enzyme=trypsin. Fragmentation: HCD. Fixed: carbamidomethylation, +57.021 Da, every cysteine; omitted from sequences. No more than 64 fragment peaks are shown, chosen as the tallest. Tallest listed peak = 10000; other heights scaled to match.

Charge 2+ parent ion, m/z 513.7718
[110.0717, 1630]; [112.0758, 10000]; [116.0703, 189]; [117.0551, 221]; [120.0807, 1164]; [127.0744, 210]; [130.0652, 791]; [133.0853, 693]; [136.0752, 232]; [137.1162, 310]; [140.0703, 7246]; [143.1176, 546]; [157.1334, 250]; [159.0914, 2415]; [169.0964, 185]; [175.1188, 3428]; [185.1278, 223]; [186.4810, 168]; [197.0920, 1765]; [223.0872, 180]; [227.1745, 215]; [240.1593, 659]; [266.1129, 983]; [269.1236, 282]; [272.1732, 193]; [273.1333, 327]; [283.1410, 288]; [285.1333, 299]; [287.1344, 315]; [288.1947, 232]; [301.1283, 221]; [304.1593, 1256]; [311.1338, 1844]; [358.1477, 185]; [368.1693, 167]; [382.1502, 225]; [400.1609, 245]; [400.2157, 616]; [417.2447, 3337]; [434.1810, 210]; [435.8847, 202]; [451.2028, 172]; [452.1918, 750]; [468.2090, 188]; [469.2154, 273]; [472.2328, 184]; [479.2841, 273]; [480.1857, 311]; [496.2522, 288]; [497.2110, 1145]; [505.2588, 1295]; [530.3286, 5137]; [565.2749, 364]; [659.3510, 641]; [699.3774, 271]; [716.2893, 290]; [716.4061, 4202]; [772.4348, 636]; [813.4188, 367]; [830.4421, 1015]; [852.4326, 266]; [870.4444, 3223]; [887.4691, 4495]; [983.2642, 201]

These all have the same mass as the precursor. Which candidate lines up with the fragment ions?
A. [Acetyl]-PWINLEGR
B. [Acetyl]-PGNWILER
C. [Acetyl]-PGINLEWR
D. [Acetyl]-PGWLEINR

Option B, [Acetyl]-PGNWILER. Matching the b and y ions to the spectrum gives 4 for A, 12 for B, 6 for C and 7 for D.

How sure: 0.99
Peaks accounted for: 175.12 y1+, 304.16 y2+, 417.24 y3+, 530.33 y4+, 716.41 y5+, 830.44 y6+, 887.47 y7+, 140.07 b1+, 197.09 b2+, 311.13 b3+, 497.21 b4+, 852.43 b7+, 287.13 y2-NH3+, 400.22 y3-NH3+, 699.38 y5-NH3+, 813.42 y6-NH3+, 870.44 y7-NH3+, 480.19 b4-NH3+, 112.08 a1+, 169.10 a2+, 283.14 a3+, 469.22 a4+, 505.26 precursor-NH3++, 227.17 internal-IL, 273.13 internal-NW-CO, 301.13 internal-NW, 358.15 internal-GNW, 159.09 imm(W)